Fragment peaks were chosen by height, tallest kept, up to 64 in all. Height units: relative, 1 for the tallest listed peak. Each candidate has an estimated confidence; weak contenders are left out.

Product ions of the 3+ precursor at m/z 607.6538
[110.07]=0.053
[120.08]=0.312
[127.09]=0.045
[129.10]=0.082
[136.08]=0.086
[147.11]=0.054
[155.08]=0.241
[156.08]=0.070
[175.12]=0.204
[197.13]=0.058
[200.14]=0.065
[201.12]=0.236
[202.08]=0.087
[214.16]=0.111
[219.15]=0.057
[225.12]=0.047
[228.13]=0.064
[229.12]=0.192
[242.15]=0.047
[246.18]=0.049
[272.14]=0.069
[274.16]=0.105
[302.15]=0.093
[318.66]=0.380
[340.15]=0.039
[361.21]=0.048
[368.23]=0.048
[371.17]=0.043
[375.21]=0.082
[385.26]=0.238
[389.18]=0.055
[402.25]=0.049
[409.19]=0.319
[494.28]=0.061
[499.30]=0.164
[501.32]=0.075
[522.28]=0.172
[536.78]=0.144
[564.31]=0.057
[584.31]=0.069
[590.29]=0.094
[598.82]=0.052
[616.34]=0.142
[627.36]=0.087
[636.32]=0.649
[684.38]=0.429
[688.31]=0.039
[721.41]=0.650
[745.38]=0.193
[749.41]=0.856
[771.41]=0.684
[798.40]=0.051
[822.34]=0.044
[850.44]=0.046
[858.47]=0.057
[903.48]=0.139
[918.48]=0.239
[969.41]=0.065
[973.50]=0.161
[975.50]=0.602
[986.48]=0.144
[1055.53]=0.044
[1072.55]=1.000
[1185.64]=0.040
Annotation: [(1072.55, "y10"), (749.41, "b6"), (771.41, "y7"), (721.41, "a6"), (636.32, "b5"), (975.50, "y9"), (684.38, "y6"), (318.66, "b5^2+"), (409.19, "b3"), (120.08, "F immonium"), (155.08, "int PG"), (918.48, "y8"), (385.26, "y3"), (175.12, "y1"), (522.28, "b4"), (499.30, "y4"), (536.78, "y10^2+"), (903.48, "b8"), (302.15, "int PGF"), (627.36, "y5"), (375.21, "b6^2+"), (272.14, "b2"), (200.14, "int IN-CO"), (228.13, "int IN"), (494.28, "a4"), (389.18, "int PGFS"), (110.07, "H immonium"), (368.23, "y3-NH3"), (127.09, "int PG-CO"), (1055.53, "y10-NH3"), (1185.64, "y11")]
Proposed sequence: RDHINLPGFSGQNPLR
Reliability: very strong, 99%
PTMs: none
Calculated monoisotopic mass: 1819.9442 Da
Mass error: -2.5 ppm
Matched intensity: 75%
Backbone bonds with an ion: 13 of 15
Protein match: Purine nucleoside phosphorylase (PNP, P00491)
Residues: 133-148
Neutral mass: 1819.940 Da
Residues the ladder does not order: R1-D2, P14-L15

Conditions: Species of origin: Homo sapiens. Conditions of this sample: clinical group: histologically normal; time: adult; material: monocytes; extract: basic reversed-phase peptide fractionation; method: basic reversed-phase fractionation, LTQ Orbitrap Velos; fraction: 20. How were the ions fragmented? By HCD.